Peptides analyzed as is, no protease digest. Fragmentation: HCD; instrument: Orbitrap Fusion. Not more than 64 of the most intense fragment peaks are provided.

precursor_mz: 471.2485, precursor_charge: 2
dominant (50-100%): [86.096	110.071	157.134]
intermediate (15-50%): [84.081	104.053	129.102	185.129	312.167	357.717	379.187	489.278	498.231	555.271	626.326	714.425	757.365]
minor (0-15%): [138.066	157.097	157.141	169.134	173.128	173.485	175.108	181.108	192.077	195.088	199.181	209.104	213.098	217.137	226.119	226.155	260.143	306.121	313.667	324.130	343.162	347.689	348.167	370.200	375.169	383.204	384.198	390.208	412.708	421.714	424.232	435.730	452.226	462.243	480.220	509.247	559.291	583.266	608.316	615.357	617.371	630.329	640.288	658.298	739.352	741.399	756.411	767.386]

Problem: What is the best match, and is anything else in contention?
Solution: ALMKDAHGV, probability 99%

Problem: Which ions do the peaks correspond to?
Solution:
y2 175.11
y3 312.17
y4 383.20
y5 498.23
y6 626.33
y6^2 313.67
y7 757.37
y7^2 379.19
y8^2 435.73
b2 185.13
b5 559.29
b6 630.33
b7 767.39
b7^2 384.20
b8^2 412.71
y2-18 157.10
y5-18 480.22
y6-18 608.32
y7-18 739.35
a2 157.13
prec-18^2 462.24
AH-28 internal 181.11
HG internal 195.09
AH internal 209.10
MK internal 260.14
DAH internal 324.13
MKD internal 375.17
KDAH internal 452.23
immonium K-17 84.08
immonium L/I 86.10
immonium M 104.05
immonium H 110.07

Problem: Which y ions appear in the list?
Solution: y2, y3, y4, y5, y6, y7 and y8.

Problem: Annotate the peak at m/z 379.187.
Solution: m/z: 379.187 | Ion: y7^2 | Description: the last 7 residues (MKDAHGV), charge 2+